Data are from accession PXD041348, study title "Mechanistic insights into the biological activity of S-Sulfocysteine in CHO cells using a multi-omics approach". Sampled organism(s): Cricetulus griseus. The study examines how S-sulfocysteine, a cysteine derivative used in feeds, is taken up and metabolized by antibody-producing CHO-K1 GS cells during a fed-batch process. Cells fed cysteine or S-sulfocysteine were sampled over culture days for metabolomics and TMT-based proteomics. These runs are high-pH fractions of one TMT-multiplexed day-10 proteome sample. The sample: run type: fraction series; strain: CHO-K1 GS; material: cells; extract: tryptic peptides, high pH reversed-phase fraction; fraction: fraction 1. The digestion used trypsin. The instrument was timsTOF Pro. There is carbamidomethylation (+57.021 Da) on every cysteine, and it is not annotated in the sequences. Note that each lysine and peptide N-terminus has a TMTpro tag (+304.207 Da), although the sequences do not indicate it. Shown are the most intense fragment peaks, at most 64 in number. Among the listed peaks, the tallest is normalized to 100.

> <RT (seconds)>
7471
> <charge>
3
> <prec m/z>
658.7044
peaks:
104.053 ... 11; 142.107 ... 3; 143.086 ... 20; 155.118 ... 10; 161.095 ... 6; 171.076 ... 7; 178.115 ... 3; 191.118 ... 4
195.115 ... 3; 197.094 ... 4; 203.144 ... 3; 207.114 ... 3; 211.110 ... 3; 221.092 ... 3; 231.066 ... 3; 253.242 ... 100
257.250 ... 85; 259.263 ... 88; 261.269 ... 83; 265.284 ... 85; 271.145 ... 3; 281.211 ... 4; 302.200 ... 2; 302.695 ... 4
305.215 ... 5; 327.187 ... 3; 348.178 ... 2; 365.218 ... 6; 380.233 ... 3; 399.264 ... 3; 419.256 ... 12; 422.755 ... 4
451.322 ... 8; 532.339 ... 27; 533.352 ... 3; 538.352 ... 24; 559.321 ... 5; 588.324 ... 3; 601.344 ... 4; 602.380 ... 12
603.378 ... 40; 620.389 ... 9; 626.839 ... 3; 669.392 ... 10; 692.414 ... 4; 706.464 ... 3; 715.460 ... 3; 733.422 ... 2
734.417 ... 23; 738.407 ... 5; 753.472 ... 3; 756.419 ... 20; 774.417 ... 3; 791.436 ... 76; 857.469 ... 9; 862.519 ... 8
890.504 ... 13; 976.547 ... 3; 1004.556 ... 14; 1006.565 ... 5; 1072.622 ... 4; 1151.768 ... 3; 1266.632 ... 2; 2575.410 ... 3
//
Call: NLAMGVNLTSMSK
Confidence: confident
Modified residues: only the fixed ones | Chemical formula: C72[13C]14H150N18[15N]4O25S2 | Monoisotopic mass: 1973.0935 Da | Bonds covered: 12 of 12 | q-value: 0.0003 | Source protein: Proliferating cell nuclear antigen (PCNA, P57761)
Fragment ions:
b5: 791.436
b3: 603.378
b2: 532.339
y2: 538.352
b4: 734.417
y4: 756.419
b7: 1004.556
b6: 890.504
b1: 419.256
imm M: 104.053
y3: 669.392
y5: 857.469
y1: 451.322
y4-H2O: 738.407
whole tag: 305.215
b5-NH3: 774.417